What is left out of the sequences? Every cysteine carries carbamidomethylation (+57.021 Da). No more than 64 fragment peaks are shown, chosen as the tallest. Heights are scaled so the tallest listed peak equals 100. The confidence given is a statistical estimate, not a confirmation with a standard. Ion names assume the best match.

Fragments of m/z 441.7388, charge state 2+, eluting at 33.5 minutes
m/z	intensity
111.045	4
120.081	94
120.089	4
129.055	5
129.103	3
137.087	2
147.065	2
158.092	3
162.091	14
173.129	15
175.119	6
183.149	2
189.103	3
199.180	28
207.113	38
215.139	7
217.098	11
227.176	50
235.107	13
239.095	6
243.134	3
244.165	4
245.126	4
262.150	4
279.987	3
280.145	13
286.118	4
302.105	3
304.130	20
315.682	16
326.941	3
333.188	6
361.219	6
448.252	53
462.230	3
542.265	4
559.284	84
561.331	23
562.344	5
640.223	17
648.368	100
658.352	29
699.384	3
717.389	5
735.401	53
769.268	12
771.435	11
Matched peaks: imm. F at 120.081, y1-NH3 at 158.092, y1 at 175.119, a2 at 207.113, b2-H2O at 217.098, b2 at 235.107, y2-NH3 at 245.126, y2 at 262.150, b3-H2O at 304.130, y6-H2O 2+ at 315.682, y3 at 361.219, y4 at 448.252, y5 at 561.331, y6 at 648.368, y7-H2O at 717.389, y7 at 735.401
Call: FSSISVSR, probability 0.99
PTMs: none
Formula: C38H63N11O13
Theoretical neutral mass: 881.4607 Da
Precursor mass error: +2.7 ppm
Intensity explained: 56%
Observed mass: 881.463 Da
Residues whose order the peaks leave open: none

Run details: Organism: Homo sapiens. Fragmentation technique: HCD.